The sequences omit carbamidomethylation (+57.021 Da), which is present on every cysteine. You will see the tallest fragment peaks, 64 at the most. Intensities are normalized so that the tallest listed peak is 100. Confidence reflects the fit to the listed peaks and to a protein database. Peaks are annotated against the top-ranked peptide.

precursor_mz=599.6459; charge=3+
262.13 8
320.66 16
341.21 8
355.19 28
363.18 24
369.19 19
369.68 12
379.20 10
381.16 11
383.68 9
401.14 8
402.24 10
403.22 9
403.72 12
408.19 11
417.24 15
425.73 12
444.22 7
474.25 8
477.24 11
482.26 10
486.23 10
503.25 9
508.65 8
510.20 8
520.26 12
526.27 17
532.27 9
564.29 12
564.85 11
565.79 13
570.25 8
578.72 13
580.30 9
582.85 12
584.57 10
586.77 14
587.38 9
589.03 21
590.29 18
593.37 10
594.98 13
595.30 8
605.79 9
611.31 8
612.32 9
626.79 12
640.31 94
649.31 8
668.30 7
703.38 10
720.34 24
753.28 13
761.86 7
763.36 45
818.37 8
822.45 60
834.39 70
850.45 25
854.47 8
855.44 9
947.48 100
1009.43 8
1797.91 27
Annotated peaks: y2 262.13; y3 363.18; y6 763.36; y7 834.39; y8 947.48; y8(2+) 474.25; b5 526.27; b6 640.31; b6(2+) 320.66; b7(2+) 369.19; b8 850.45; b8(2+) 425.73; b9(2+) 482.26; b7-NH3 720.34; a6 612.32; a8 822.45; internal LAHG 379.20; internal LADW 486.23
Best candidate: FLAHGNPLLADWVTDK, 0.90
Elemental formula: C84H125N21O23 | Error: -5.5 ppm | Matched intensity: 52% | Observed mass: 1795.916 Da | Order taken from the database: F1-G5, D11-V13, D15-K16

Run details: The protein sample was treated with trypsin for digestion.